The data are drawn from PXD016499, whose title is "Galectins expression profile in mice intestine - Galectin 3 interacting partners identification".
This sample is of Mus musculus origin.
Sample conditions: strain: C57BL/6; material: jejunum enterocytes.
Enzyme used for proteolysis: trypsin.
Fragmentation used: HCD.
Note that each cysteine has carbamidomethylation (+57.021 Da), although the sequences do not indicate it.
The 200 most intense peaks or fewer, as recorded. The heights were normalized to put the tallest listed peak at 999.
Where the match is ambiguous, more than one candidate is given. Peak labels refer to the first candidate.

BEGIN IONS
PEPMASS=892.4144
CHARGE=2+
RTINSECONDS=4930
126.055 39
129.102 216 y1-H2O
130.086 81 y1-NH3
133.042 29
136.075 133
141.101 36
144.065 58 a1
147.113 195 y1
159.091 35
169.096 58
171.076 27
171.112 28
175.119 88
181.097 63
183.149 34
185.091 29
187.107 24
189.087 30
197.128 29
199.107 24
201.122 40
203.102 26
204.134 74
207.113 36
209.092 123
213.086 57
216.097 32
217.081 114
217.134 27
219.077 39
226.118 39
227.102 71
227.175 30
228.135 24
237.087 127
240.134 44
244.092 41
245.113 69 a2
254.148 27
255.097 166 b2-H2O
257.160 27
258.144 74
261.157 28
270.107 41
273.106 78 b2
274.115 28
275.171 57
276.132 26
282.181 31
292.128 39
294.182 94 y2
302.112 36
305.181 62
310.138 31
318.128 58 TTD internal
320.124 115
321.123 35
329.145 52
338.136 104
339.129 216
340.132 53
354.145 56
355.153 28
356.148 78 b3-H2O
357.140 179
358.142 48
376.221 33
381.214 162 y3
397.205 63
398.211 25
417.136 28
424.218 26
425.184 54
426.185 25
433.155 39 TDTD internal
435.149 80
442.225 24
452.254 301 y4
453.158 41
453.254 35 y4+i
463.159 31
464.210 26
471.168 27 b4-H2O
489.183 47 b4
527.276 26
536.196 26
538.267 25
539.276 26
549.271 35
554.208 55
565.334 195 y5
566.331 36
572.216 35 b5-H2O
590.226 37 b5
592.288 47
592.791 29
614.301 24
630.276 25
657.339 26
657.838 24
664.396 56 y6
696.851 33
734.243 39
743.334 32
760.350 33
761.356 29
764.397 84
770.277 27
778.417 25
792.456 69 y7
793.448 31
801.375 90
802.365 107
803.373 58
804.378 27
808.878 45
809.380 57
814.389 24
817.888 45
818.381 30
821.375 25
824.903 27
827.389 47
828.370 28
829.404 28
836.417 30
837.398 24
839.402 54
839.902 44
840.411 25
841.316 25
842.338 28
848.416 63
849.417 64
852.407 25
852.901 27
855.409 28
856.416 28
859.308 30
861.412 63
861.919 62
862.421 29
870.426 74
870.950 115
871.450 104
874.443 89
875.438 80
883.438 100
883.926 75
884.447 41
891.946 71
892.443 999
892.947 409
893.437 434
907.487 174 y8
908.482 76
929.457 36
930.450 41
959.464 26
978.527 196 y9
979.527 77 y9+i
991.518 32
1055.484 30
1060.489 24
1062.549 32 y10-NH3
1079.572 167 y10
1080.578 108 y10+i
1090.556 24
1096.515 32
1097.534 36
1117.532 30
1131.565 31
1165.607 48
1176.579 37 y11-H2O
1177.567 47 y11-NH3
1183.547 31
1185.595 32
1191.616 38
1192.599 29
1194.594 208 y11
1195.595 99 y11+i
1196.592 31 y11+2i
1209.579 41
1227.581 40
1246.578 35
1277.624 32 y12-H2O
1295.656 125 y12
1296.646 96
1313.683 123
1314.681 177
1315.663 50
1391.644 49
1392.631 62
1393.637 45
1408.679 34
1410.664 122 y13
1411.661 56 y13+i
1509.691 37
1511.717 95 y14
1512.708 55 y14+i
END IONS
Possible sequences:
  (ac)-ETTDTDTADQVIASFK | likely
Measured neutral mass: 1782.814 Da